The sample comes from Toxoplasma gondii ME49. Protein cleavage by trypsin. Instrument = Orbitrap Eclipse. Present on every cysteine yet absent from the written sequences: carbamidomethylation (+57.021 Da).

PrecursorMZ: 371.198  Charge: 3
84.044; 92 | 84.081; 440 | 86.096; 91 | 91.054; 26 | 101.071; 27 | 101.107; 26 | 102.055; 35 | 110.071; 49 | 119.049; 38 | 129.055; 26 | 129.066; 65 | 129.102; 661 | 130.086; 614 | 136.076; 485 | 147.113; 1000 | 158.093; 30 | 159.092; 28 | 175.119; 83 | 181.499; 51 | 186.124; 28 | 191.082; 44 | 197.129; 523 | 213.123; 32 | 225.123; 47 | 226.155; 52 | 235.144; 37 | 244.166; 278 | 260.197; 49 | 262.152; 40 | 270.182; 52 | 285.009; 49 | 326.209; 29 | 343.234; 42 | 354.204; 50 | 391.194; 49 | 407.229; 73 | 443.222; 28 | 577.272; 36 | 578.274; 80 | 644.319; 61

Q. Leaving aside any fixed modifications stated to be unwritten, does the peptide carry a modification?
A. Nope.

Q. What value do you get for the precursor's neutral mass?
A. 1110.572 Da, from (m/z − 1.00728) × 3.

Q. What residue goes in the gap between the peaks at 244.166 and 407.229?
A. A difference of 163.063 is observed; it matches tyrosine (Y), residue mass 163.063.

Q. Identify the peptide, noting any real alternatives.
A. {"GKQEYVYPK": "high, 99%"}

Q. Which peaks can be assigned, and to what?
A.
84.044: immonium E-H2O
84.081: immonium K-NH3
101.071: immonium Q
101.107: immonium K
102.055: immonium E
129.102: y1-H2O
130.086: y1-NH3
136.076: immonium Y
147.113: y1
186.124: b2
226.155: y2-H2O
244.166: y2
391.194: y6-NH3^2
407.229: y3
443.222: b4

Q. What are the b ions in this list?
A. b2 and b4.

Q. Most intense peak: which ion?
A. That's y1 at m/z 147.113, in other words the last residue (K), charge 1+.

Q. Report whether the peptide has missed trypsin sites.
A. Yes, 1; the enzyme did not cut after K2.

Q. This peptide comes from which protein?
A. Transmembrane protein (TGME49_212300, S8G5E3), residues 546 to 554.